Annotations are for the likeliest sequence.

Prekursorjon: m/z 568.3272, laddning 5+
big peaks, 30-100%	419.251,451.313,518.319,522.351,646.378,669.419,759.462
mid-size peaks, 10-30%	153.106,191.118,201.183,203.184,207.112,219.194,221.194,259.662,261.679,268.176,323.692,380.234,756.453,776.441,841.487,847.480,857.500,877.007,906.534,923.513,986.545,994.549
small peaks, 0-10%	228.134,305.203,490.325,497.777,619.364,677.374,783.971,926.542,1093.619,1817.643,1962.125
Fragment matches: 451.31 y1; 522.35 y2; 261.68 y2^2; 669.42 y3; 756.45 y4; 857.50 y5; 986.55 y6; 419.25 b1; 518.32 b2; 646.38 b3; 759.46 b4; 906.53 b5; 783.97 b8^2; 841.49 b9^2; 877.01 b10^2; 926.54 b11^2; 490.33 a2; 228.13 internal VQ; 619.36 internal K(+304.21)DA; 677.37 internal EK(+304.21)D; 776.44 internal VEK(+304.21)D
First choice: (+304.21)-NVQIFVEK(+304.21)DAVETSFAK(+304.21), probability 99%
PTMs: an iTRAQ 8-plex tag on the N-terminus, an iTRAQ 8-plex tag on K8 and an iTRAQ 8-plex tag on K17
Chemical formula: C108[13C]21H209N30[15N]3O37
Theoretical neutral mass: 2836.6103 Da
Neutral mass: 2836.600 Da

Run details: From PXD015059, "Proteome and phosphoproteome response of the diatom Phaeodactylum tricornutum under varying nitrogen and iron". Taxon: Phaeodactylum tricornutum. Recorded for this sample: material: cells; fraction: fraction 2. Acquisition instrument: LTQ Orbitrap Velos.